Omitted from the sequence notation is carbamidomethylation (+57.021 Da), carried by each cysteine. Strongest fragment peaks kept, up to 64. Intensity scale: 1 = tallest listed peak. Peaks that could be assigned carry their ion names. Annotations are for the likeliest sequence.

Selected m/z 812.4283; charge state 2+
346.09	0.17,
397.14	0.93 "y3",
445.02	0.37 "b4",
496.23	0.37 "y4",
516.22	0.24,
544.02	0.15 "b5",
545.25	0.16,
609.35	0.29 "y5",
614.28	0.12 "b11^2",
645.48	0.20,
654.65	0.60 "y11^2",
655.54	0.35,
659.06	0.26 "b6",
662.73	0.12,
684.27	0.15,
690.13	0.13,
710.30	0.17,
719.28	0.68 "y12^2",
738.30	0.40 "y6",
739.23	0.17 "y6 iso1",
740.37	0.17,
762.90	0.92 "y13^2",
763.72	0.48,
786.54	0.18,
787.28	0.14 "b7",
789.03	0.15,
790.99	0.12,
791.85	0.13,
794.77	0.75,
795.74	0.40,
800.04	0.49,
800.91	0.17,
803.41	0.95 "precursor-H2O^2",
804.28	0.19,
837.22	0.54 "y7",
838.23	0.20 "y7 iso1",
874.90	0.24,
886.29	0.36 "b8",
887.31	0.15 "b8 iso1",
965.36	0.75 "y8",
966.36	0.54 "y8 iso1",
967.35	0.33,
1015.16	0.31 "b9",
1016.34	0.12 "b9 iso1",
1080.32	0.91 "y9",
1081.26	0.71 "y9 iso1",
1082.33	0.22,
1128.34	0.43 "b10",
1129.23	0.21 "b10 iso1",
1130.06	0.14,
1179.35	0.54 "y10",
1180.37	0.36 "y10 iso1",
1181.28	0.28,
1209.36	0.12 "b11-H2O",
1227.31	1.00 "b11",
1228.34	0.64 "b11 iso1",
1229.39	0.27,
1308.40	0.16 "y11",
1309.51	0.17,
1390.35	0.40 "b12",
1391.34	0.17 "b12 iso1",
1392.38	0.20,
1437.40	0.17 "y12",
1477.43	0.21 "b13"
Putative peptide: VSEEVDKVELVYSK
How sure: near certain
Mods: none; Calculated mass: 1622.8403 Da; Explained intensity: 69%; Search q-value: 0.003; Protein match: F-ATPase gamma subunit (KP509_22G059100, A0A8T2S5K9); Residues: 222-235; Specificity: one end was not made by the enzyme

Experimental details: Source species: Ceratopteris richardii. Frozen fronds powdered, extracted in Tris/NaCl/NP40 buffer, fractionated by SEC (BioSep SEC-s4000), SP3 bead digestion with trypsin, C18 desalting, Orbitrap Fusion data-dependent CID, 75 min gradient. The sample: run type: fraction series; material: frond extract; extract: native extract, size exclusion chromatography. enzyme=trypsin. Instrument used: Orbitrap Fusion. The fragment scans are low resolution (about ±0.5 m/z).